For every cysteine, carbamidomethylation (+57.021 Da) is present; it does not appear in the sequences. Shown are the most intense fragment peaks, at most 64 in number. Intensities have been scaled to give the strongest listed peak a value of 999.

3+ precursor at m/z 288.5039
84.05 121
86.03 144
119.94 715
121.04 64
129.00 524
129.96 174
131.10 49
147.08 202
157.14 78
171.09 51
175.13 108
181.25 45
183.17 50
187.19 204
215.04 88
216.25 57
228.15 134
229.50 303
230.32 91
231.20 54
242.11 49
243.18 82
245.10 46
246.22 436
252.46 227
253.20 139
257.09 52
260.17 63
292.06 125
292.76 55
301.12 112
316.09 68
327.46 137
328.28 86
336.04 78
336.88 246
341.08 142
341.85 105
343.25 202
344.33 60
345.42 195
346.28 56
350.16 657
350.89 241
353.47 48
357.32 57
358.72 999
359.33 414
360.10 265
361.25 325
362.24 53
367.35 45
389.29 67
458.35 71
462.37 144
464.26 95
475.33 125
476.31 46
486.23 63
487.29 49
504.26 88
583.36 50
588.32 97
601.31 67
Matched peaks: [(147.08, "y1 +K"), (246.22, "y2 +V"), (475.33, "y4 +DN"), (588.32, "y5 +I"), (358.72, "y6(2+) +K"), (389.29, "b3 +FKI"), (504.26, "b4 +D"), (129.00, "y1-H2O"), (228.15, "y2-H2O"), (343.25, "y3-NH3"), (361.25, "a3"), (86.03, "L/I immonium"), (119.94, "F immonium"), (476.31, "y4 iso1")]
Call: FKIDNVK, probability 99%
Molecular formula: C40H66N10O11 | Theoretical neutral mass: 862.4913 Da | Error: -1.6 ppm | Bonds covered: 6 of 6 | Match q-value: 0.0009 | Protein: Kininogen-1 (KNG1, P01042) | Organism: Homo sapiens

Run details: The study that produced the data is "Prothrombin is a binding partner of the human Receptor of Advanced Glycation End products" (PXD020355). This one is from Homo sapiens. Conditions of this sample: material: plasma; extract: pull-down eluate, SDS-PAGE gel band, trypsin and chymotrypsin in-gel digest; fraction: gel spot 36. Protein digestion was performed with trypsin. Setup: LTQ Orbitrap, CID. Fragment tolerance: 0.5 m/z.